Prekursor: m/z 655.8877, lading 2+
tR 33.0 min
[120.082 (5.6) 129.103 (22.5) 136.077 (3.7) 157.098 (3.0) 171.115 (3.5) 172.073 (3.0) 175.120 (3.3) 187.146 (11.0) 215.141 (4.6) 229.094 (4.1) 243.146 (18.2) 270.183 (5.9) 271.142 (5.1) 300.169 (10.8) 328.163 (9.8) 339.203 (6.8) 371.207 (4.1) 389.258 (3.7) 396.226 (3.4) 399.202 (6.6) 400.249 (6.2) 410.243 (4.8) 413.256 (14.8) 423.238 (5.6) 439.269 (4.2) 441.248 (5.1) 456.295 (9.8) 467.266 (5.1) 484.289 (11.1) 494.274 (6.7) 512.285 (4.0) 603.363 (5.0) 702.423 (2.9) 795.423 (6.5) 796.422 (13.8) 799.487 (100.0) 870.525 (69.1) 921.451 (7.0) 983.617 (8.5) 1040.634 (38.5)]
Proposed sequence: GGGVGIAPVFPIAR [almost certain, 99%]
Modified residues: none | Molecular formula: C61H99N17O15 | Monoisotopic mass: 1309.7507 Da | Precursor mass error: +7.8 ppm
Annotation: 120.082 imm(F); 129.103 int(GV-28); 157.098 int(GV); 171.115 int(GI); 172.073 b3; 175.120 y1; 243.146 a4; 270.183 int(VGI); 271.142 b4; 300.169 a5; 328.163 b5; 339.203 int(GIAP); 400.249 y7^2; 413.256 a6; 423.238 b6-18; 439.269 y4-17; 441.248 b6; 456.295 y4; 484.289 a7; 494.274 b7-18; 512.285 b7; 603.363 y5; 799.487 y7; 870.525 y8; 983.617 y9; 1040.634 y10

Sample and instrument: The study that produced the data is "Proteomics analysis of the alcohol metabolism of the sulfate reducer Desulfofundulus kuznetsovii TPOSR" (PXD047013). The material is from Desulfofundulus sp. TPOSR. Experimental condition: strain: TPOSR (DSM 110707); genome: GCF_011393055.1; material: cells; treatment: methanol (20 mM) as electron donor; time: mid-exponential phase. The peptides come from proteins digested with trypsin. Setup: Orbitrap Exploris 480, HCD.